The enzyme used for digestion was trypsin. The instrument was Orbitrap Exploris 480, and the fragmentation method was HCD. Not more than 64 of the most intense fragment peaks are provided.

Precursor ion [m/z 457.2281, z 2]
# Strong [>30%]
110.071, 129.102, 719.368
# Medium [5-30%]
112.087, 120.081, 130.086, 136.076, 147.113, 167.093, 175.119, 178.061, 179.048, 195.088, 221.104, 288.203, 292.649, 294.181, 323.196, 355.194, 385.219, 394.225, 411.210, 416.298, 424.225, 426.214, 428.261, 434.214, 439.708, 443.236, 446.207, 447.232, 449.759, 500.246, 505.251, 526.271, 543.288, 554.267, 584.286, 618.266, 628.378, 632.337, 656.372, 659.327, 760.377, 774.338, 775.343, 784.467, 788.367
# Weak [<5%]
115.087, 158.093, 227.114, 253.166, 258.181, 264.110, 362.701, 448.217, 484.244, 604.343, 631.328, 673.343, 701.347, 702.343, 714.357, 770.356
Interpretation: GHSLENTR [strong]
Molecular formula: C36H60N14O14 | Calculated mass: 912.4413 Da | Matched intensity: 28% | Backbone bonds with an ion: 3 of 7 | Order not fixed by the main ion series: G1-H2, L4-T7
Fragment assignments: {"110.071": "Imm-H", "719.368": "y6", "195.088": "b2", "175.119": "y1", "632.337": "y5", "167.093": "a2", "112.087": "Imm-R-NH3", "158.093": "y1-NH3", "448.217": "precursor-H2O²⁺", "702.343": "y6-NH3", "701.347": "y6-H2O", "264.110": "b3-H2O"}
Looks chimeric with: RNYAPGQHGQSR/3 at m/z 457.56, with b3 434.214, y4 447.232, b4 505.251, y5 584.286, b6 659.327